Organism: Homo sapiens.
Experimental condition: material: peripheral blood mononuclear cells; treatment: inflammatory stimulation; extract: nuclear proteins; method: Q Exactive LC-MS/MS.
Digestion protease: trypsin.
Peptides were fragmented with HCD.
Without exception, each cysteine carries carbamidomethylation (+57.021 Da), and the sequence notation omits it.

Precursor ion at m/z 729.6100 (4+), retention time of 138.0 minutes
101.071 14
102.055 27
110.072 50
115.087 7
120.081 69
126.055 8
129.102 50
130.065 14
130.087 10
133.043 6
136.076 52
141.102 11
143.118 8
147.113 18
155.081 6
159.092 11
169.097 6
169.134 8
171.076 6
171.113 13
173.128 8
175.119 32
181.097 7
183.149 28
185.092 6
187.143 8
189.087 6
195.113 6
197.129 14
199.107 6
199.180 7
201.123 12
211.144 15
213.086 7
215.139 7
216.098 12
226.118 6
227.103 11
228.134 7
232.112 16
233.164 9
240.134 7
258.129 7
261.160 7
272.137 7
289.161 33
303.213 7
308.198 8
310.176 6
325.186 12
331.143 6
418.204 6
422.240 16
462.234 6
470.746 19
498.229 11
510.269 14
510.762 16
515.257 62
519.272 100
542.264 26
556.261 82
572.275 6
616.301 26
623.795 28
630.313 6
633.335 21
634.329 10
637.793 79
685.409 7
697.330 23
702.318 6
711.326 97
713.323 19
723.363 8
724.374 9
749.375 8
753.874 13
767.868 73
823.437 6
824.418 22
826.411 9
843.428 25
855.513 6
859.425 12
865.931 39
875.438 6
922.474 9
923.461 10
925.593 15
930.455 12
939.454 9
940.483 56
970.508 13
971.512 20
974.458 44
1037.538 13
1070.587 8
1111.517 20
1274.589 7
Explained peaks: 102.055 (Imm-E), 110.072 (Imm-H), 120.081 (Imm-F), 136.076 (Imm-Y), 171.113 (int. TP-28), 175.119 (y(1)), 181.097 (int. TP-18), 183.149 (int. PL-28), 187.143 (int. LT-28), 195.113 (int. PP), 197.129 (int. LT-18), 199.107 (int. TP), 211.144 (int. PL), 215.139 (int. LT), 216.098 (int. NT), 227.103 (int. EP), 228.134 (int. LN), 233.164 (int. FL-28), 258.129 (y(4)^2), 261.160 (int. FL), 272.137 (y(2)-17), 289.161 (y(2)), 308.198 (int. PPL), 325.186 (int. PLN), 418.204 (y(3)), 422.240 (int. PPLN), 462.234 (y(8)-17^2), 470.746 (y(8)^2), 498.229 (y(4)-17), 510.269 (y(9)-18^2), 510.762 (y(9)-17^2), 515.257 (y(4)), 519.272 (y(9)^2), 556.261 (b(9)^2), 616.301 (y(5)), 633.335 (b(5)), 637.793 (b(10)^2), 702.318 (b(11)-18^2), 711.326 (b(11)^2), 713.323 (y(6)-17), 767.868 (b(12)^2), 824.418 (b(13)^2), 826.411 (y(7)-17), 843.428 (y(7)), 859.425 (b(7)), 865.931 (b(14)-18^2), 922.474 (y(8)-18), 923.461 (y(8)-17), 930.455 (b(15)-18^2), 939.454 (b(15)^2), 940.483 (y(8)), 974.458 (b(8)), 1037.538 (y(9)), 1111.517 (b(9)), 1274.589 (b(10))
Top candidate: YLRAEPEDHYFLLTEPPLNTPENR at M+1 - fairly confident
Formula: C132H196N34O41
Calculated mass: 2913.4297 Da
Cleavages seen: 16 of 23
Protein match: Actin-related protein 3 (ACTR3, P61158)
Taxon: Homo sapiens
Measured neutral mass: 2914.411 Da (M+1 peak)